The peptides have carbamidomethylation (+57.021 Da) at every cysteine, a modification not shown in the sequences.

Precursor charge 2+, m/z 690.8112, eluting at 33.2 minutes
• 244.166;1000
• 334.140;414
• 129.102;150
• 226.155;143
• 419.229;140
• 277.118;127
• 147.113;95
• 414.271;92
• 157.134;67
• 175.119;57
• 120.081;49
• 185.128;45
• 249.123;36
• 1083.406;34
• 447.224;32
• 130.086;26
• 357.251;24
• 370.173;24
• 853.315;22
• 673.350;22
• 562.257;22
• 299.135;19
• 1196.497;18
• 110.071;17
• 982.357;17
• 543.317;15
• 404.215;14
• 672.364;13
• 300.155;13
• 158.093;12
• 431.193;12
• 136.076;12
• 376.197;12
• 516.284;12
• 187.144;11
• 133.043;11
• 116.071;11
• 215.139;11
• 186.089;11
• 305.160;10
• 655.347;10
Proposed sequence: AILTECCEAADK - fairly confident
Modifications: only the fixed ones | Chemical formula: C55H93N15O22S2 | Theoretical neutral mass: 1379.6061 Da | Precursor error: +1.3 ppm | Matched intensity: 17% | Backbone bonds with an ion: 6 of 11 | Taxon: Oryctolagus cuniculus | Observed mass: 1379.608 Da
Ion assignments: {"129.102": "y1-H2O", "130.086": "y1-NH3", "133.043": "imm. C(cam)", "147.113": "y1", "157.134": "a2", "185.128": "b2", "404.215": "y4", "853.315": "y7", "982.357": "y8", "1083.406": "y9", "1196.497": "y10"}

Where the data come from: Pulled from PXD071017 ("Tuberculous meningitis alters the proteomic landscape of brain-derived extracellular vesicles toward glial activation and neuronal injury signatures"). Source organism: Oryctolagus cuniculus. Digested with trypsin. Tandem mass spectra were obtained on Orbitrap Exploris 240.